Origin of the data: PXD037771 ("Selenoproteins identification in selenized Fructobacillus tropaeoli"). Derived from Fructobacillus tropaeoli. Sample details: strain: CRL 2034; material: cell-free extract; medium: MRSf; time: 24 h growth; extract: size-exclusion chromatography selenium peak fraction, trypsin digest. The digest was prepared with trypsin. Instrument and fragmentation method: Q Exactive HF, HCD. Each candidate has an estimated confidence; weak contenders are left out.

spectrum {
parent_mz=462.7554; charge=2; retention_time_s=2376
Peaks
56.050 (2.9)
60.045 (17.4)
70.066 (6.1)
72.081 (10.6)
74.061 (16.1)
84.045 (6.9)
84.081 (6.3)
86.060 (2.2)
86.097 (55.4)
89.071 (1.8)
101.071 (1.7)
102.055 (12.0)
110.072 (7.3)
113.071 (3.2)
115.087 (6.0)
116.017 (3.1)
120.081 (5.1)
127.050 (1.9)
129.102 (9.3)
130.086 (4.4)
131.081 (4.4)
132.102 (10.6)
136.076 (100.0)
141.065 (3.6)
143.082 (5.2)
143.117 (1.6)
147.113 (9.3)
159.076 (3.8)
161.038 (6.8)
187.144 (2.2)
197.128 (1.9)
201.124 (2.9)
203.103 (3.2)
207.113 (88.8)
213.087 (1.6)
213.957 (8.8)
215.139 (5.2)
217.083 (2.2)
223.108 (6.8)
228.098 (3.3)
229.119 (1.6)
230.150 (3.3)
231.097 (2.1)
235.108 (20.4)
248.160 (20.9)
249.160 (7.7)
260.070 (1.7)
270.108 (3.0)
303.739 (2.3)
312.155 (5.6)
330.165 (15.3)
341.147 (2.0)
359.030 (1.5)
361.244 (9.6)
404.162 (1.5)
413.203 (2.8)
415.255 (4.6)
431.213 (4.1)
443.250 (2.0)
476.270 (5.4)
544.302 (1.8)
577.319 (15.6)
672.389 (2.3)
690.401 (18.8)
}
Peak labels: {"imm. T": 74.061, "imm. K-17": 84.081, "imm. L/I": 86.097, "y1-18": 129.102, "y1-17": 130.086, "imm. Y": 136.076, "y1": 147.113, "internal LT-28": 187.144, "internal LT-18": 197.128, "internal DI-28": 201.124, "a2": 207.113, "internal LT": 215.139, "internal TD": 217.083, "internal DI": 229.119, "y2-18": 230.150, "b2": 235.108, "y2": 248.160, "internal LTD-18": 312.155, "internal LTD": 330.165, "y3": 361.244, "internal TDIT": 431.213, "internal LTDI": 443.250, "y4": 476.270, "y5": 577.319, "y6-18": 672.389, "y6": 690.401}
Ranking:
- AYLTDITK: very strong, 99%
PTMs: none
Chemical formula: C42H69N9O14
Calculated mass: 923.4964 Da
Mass error: -0.2 ppm
Source protein: Type I restriction enzyme endonuclease subunit (R53137_KAKDMLNK_01138, A0ABM9MXR0)
Measured neutral mass: 923.496 Da